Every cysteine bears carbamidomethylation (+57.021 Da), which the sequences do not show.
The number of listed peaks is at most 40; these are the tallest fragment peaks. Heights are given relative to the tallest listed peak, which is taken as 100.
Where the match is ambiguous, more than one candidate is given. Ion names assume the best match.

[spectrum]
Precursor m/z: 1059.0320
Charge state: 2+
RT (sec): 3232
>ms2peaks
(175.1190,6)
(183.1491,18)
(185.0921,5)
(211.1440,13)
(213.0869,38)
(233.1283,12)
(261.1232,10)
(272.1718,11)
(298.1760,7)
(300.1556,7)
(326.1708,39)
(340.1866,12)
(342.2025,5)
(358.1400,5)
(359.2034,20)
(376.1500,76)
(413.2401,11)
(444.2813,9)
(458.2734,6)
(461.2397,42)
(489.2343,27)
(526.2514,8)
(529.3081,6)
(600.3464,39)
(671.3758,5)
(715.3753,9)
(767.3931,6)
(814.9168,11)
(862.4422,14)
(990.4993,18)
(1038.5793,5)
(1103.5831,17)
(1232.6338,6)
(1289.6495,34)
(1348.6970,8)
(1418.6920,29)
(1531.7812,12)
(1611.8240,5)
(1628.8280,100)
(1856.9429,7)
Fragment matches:
175.1190,y1
272.1718,y2
359.2034,y3
458.2734,y4
529.3081,y5
600.3464,y6
715.3753,y7
862.4422,y8
990.4993,y9
1103.5831,y10
1232.6338,y11
1289.6495,y12
1418.6920,y13
1531.7812,y14
1628.8280,y15
814.9168,y15^2
1856.9429,y17
261.1232,b2
376.1500,b3
489.2343,b4
358.1400,b3-H2O
233.1283,a2
461.2397,a4
183.1491,int. LP-CO
185.0921,int. SP
211.1440,int. LP
213.0869,int. PD
300.1556,int. IEG
326.1708,int. PDL
340.1866,int. PIE
526.2514,int. PIEGE
Hits:
#1 YPDLPIEGELQFDAAVSPR	very high
Elemental formula: C96H145N23O31 | Mass error: +0.8 ppm | Matched intensity: 92% | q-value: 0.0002 | Measured neutral mass: 2116.049 Da | Stretches of unproven order: Y1-P2

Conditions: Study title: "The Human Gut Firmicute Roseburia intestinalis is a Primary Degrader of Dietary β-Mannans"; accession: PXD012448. This sample is of Roseburia intestinalis L1-82 origin. Experimental condition: strain: L1-82; genome: PRJNA30005; medium: YCFA with 0.5% acetylated galactoglucomannan; time: mid-exponential phase. Proteins were digested with trypsin. Mass spectrometer Q Exactive, fragmentation HCD.